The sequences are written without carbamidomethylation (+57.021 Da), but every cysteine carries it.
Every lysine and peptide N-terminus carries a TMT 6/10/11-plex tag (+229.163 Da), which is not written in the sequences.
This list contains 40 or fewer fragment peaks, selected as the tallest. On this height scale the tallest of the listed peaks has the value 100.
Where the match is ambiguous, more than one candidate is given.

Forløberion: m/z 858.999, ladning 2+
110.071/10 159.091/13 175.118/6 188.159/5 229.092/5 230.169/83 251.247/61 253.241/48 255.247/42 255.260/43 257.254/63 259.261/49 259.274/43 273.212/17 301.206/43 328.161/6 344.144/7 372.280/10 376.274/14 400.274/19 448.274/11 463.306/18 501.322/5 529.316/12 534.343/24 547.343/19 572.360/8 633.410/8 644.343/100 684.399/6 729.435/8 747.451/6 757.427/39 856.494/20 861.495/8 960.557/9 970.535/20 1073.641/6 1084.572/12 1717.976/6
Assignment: AVEDIVNNVASK, very strong
Modified residues: only the fixed ones
Molecular formula: C69[13C]8H131N17[15N]2O24
Monoisotopic mass: 1715.9823 Da
Matched intensity: 54%
Bond coverage: 11 of 11
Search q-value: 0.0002
Species: Mytilus galloprovincialis
Residues the ladder does not order: none
Fragment assignments: 376.27 y1, 463.31 y2, 534.34 y3, 633.41 y4, 747.45 y5, 861.50 y6, 960.56 y7, 1073.64 y8, 301.21 b1, 400.27 b2, 529.32 b3, 644.34 b4, 757.43 b5, 856.49 b6, 970.54 b7, 1084.57 b8, 273.21 a1, 372.28 a2, 501.32 a3, 729.44 a5, 229.09 internal NN, 328.16 internal VNN, 344.14 internal VED, 230.17 intact tag

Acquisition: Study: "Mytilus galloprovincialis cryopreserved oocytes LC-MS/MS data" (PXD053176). Organism: Mytilus galloprovincialis. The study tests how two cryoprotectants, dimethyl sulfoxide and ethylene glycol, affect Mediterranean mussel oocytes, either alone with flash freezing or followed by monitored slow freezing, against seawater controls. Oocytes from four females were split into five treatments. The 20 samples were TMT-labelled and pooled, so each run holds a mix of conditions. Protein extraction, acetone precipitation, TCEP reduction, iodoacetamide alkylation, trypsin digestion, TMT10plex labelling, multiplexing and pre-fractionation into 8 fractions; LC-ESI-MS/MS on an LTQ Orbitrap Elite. The sample: material: oocytes; multiplexed conditions: seawater control, DMSO 1.5 M, ethylene glycol 1.5 M, each cryoprotectant with flash freezing or monitored slow freezing; fraction: 5. Digested with trypsin. Instrument used: LTQ Orbitrap Elite.